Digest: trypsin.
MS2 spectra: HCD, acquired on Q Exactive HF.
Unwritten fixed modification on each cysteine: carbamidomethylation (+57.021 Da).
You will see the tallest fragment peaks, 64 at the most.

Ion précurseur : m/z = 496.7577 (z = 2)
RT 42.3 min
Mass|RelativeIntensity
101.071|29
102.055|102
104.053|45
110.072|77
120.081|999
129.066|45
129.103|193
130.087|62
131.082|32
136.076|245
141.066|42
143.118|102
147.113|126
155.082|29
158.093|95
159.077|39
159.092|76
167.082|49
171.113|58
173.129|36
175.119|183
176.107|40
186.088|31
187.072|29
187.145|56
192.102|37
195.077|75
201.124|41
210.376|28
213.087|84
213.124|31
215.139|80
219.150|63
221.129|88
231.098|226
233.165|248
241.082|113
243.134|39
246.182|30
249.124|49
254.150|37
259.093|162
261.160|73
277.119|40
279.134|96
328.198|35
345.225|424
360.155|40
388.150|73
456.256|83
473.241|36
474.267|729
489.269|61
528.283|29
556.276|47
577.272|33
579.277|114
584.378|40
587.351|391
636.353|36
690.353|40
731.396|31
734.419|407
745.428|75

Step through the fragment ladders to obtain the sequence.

The neutral mass is 991.501 Da for the 2+ precursor at m/z 496.7577.

Series: y; read from: C-terminus; start: water plus a proton (19.018):
y1 175.119: +156.101 = R
y3 345.225: +170.106 = tentatively A + V, or G + L/I, order unknown
y4 474.267: +129.042 = E
y5 587.351: +113.084 = L/I
y6 734.419: +147.068 = F
Gap from the last y ion to MH+: 258.09 = a mass that would fit E + E

Putting the steps together: {258.09}FLE{170.106}R. This is not a full sequence. L is written for L/I.

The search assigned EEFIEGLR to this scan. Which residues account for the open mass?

258.09 = EE (calculated 258.085)
170.106 = GL (calculated 170.106)
Peptide mass: 991.497 Da (calculated).

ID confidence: 99%
Ion assignments: {"a(1)": 102.06, "Imm-F": 120.08, "internal-GL-CO": 143.12, "y(1)-NH3": 158.09, "internal-EG-CO": 159.08, "internal-GL": 171.11, "y(1)": 175.12, "internal-EG": 187.07, "internal-IE-CO": 215.14, "a(2)": 231.10, "internal-FI-CO": 233.17, "b(2)-H2O": 241.08, "internal-IE": 243.13, "internal-EF-CO": 249.12, "b(2)": 259.09, "internal-FI": 261.16, "internal-EF": 277.12, "y(3)-NH3": 328.20, "y(3)": 345.23, "b(3)-H2O": 388.15, "y(4)-H2O": 456.26, "y(4)": 474.27, "y(5)": 587.35, "y(6)": 734.42}